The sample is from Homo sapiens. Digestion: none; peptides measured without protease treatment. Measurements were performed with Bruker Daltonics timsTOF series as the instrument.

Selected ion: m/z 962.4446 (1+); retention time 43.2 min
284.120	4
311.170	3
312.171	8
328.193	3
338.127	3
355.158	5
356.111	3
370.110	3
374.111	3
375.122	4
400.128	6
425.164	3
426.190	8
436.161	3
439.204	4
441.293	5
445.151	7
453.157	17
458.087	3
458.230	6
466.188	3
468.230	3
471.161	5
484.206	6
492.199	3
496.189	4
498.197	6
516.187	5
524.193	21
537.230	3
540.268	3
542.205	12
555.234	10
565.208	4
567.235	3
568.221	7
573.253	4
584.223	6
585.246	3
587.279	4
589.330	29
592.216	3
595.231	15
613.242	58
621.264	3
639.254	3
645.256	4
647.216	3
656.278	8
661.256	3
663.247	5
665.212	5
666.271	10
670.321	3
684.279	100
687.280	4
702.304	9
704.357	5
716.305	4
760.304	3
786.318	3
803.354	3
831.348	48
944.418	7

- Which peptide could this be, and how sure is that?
  1. EEDPAAAFL 99%

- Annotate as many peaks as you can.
  int(DPA) 284.120
int(PAAA) 311.170
int(DPAA) 355.158
b4-H2O 453.157
int(PAAAF) 458.230
b5-H2O 524.193
b5 542.205
a6 585.246
y6 589.330
b6-H2O 595.231
b6 613.242
a7 656.278
b7-H2O 666.271
b7 684.279
y7 704.357
a8 803.354
b8 831.348

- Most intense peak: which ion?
  The ion at m/z 684.279 is b7, corresponding to the first 7 residues (EEDPAAA), charge 1+.